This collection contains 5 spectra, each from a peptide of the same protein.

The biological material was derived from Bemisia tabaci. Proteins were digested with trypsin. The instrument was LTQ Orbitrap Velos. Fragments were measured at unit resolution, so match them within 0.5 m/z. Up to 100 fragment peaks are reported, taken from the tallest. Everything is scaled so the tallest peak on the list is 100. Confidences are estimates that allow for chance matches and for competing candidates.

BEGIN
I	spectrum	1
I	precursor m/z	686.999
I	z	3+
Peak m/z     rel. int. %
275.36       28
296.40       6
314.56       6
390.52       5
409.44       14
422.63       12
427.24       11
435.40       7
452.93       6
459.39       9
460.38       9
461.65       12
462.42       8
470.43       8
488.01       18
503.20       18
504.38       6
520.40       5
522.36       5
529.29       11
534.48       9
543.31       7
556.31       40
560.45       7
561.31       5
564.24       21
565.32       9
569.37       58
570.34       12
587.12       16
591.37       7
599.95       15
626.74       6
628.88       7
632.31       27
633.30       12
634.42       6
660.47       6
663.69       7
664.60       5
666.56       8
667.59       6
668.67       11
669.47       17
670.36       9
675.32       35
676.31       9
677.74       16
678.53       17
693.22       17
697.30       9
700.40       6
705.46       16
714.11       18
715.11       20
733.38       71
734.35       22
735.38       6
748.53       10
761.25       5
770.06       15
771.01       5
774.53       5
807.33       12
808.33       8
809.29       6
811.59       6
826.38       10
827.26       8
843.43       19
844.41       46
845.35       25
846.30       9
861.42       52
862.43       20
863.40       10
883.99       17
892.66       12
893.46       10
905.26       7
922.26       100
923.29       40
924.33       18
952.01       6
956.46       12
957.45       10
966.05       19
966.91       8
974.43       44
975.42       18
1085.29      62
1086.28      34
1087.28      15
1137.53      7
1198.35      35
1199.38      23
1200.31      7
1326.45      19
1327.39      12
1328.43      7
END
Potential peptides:
1. RMFEENDYLQTELDKK [99%]
Explained peaks:
b7 922.26
y6 733.38
b8 1085.29
y9(2+) 569.37
y7 861.42
y8 974.43
b7 13C 923.29
b9 1198.35
b8 13C 1086.28
y5 632.31
b9 13C 1199.38
y6 13C 734.35
b4 564.24
y7 13C 862.43
b10 1326.45
y7-18 843.43
y8 13C 975.42
y4 503.20
b11(2+) 714.11
y8(2+) 488.01
b5 693.22
b14-18(2+) 883.99
b11-18(2+) 705.46
b9(2+) 599.95
b10 13C 1327.39
b14(2+) 892.66
b7(2+) 461.65
y5 13C 633.30
b6 807.33
b13-18(2+) 826.38
y12(2+) 748.53
b4 13C 565.32
b7-17 905.26
b8(2+) 543.31
b10(2+) 663.69
y9 1137.53
y10(2+) 626.74
y4 13C 504.38
y15(2+) 952.01

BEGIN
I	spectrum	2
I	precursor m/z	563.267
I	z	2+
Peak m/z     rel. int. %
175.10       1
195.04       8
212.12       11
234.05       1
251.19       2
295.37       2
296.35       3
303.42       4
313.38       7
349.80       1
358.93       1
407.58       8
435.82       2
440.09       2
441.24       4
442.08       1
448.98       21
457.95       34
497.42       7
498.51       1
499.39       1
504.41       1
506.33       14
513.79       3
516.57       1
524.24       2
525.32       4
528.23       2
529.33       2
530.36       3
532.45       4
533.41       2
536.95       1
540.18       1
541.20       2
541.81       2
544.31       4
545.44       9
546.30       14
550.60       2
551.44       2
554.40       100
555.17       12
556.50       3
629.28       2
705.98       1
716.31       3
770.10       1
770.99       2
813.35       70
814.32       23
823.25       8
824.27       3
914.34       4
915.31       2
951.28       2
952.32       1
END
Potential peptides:
1. NPTPSTSHER [99%]
Explained peaks:
parent-18(2+) 554.40
y7 813.35
y8(2+) 457.95
y7 13C 814.32
y8-18(2+) 448.98
y9(2+) 506.33
b2 212.12
y7(2+) 407.58
b2-17 195.04
y8 914.34
y3 441.24
y6 716.31
y4 528.23
y8 13C 915.31
y1 175.10
y3 13C 442.08

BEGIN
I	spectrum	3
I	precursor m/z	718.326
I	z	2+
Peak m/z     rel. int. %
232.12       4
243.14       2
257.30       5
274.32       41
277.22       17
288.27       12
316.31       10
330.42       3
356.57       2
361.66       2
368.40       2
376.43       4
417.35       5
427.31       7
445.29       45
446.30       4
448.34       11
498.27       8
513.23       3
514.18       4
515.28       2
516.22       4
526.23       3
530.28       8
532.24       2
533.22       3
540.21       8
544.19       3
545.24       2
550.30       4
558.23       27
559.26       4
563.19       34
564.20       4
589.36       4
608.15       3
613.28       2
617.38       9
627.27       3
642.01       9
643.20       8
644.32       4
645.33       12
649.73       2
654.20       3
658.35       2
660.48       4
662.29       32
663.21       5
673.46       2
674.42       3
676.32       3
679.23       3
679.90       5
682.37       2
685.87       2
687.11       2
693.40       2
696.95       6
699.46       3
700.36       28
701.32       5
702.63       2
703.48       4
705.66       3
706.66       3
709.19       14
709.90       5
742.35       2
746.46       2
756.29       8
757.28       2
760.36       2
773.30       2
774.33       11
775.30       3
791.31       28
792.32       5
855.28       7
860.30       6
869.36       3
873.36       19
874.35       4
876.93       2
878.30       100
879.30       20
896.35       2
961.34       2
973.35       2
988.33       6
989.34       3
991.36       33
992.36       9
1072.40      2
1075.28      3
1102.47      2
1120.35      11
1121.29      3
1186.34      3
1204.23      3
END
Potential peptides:
1. SDIEISEVDSEGR [90%]
Explained peaks:
y8 878.30
b4 445.29
y5 563.19
y9 991.36
y6 662.29
y7 791.31
b5 558.23
y8 13C 879.30
b8 873.36
parent-18(2+) 709.19
b6 645.33
y10 1120.35
y4 448.34
b7 774.33
y9 13C 992.36
y11(2+) 617.38
b5-18 540.21
b7-18 756.29
a5 530.28
b8-18 855.28
y8-18 860.30
b9 988.33
y6 13C 663.21
y7 13C 792.32
b5 13C 559.26
b8 13C 874.35
b4 13C 446.30
y5 13C 564.20
y2 232.12
b9 13C 989.34
y10 13C 1121.29
b6-18 627.27
b7 13C 775.30
b7-18 13C 757.28
y7-18 773.30
y10-18 1102.47

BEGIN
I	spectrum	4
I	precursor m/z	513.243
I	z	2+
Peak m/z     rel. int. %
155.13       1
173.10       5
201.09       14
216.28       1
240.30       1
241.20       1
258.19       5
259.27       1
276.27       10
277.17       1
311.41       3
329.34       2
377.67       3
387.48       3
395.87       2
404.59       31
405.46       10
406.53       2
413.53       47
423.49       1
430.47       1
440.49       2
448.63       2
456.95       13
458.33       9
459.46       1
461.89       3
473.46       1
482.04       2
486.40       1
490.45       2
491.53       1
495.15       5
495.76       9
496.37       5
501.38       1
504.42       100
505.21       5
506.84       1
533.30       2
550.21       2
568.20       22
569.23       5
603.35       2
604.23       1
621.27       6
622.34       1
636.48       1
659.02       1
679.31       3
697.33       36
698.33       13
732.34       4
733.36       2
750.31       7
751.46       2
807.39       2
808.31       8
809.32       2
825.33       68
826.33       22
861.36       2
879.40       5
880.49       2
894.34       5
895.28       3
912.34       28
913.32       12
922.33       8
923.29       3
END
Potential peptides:
1. LSQEYEEK [99%]
Explained peaks:
parent-18(2+) 504.42
y6 825.33
y6(2+) 413.53
y5 697.33
y7 912.34
y6 13C 826.33
y4 568.20
b2 201.09
y5 13C 698.33
y7(2+) 456.95
y7 13C 913.32
y2 276.27
b4 458.33
y6-17 808.31
b6 750.31
b5 621.27
y2-18 258.19
b7 879.40
y4 13C 569.23
a2 173.10
y7-18 894.34
b6-18 732.34
y5-18 679.31
y6-17 13C 809.32
y6-18 807.39
y4-18 550.21
b7 13C 880.49
b6 13C 751.46
b5 13C 622.34
b4 13C 459.46

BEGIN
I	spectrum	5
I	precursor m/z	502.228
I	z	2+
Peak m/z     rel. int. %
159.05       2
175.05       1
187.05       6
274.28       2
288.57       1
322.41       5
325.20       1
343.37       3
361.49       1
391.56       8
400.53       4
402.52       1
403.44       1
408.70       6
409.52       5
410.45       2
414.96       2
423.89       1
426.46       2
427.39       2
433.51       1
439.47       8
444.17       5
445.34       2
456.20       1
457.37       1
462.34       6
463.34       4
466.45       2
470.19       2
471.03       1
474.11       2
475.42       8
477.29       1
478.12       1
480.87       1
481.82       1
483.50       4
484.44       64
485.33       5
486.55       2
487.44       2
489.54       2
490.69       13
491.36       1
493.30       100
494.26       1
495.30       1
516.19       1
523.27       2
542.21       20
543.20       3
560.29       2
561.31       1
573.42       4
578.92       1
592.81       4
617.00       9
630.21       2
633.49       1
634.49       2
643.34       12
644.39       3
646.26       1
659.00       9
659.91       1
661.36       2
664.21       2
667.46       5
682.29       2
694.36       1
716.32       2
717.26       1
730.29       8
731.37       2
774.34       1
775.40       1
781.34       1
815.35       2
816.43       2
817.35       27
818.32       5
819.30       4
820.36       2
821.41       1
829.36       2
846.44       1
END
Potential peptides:
1. GESSTGYFR [99%]
Explained peaks:
parent-18(2+) 493.30
y7 817.35
y4 542.21
y5 643.34
y6 730.29
b2 187.05
b5 462.34
y7 13C 818.32
b5-18 444.17
y5 13C 644.39
y4 13C 543.20
b3 274.28
a2 159.05
y6 13C 731.37

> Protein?
Lamin (BEMITA_LOCUS12440, A0A9P0F6I9).

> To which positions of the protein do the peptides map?
NPTPSTSHER (24-33), RMFEENDYLQTELDKK (127-142), LSQEYEEK (252-259), SDIEISEVDSEGR (452-464), GESSTGYFR (567-575).

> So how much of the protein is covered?
Coverage 9% (56/601 residues).